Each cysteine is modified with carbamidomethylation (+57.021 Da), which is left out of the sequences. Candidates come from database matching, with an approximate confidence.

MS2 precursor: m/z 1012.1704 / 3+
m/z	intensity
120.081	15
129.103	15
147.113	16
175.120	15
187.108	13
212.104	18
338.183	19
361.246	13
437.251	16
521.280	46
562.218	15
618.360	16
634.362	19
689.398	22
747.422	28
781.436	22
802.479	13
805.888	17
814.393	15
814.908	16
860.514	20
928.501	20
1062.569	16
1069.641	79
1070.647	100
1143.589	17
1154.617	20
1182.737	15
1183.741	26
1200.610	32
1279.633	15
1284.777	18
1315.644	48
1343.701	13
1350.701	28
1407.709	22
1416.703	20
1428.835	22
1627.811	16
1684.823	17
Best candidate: LSHVGPGVLSM(+15.99)ANAGPNTN(+0.98)GSQFFICTIK 0.98
Bond coverage: 17 of 28; From protein: Photosynthetic NDH subunit of lumenal location 5, chloroplastic (PNSL5, Q9ASS6); Order not shown by the fragments: L1-H3, G5-V8, S10-N13, P16-N17, S21-Q22, T27-I28
Fragment matches: 147.113 y1 | 361.246 y3 | 521.280 y4 | 634.362 y5 | 781.436 y6 | 928.501 y7 | 1143.589 y9 | 1200.610 y10 | 1315.644 y11 | 1416.703 y12 | 814.393 y14^2+ | 1684.823 y15 | 338.183 b3 | 437.251 b4 | 747.422 b8 | 860.514 b9 | 1279.633 b13 | 1350.701 b14 | 1407.709 b15 | 129.103 y1-18 | 805.888 y14-17^2+ | 212.104 internal PN | 120.081 imm(F)

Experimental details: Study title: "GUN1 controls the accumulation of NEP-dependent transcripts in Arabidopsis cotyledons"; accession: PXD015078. Taxonomy: Arabidopsis thaliana. Recorded for this sample: strain: Col-0; genotype: wild type; material: seedlings (cotyledons); treatment: lincomycin; time: 6 days after sowing; extract: soluble protein fraction. Proteins were proteolysed with trypsin. Tandem mass spectra were obtained on Q Exactive.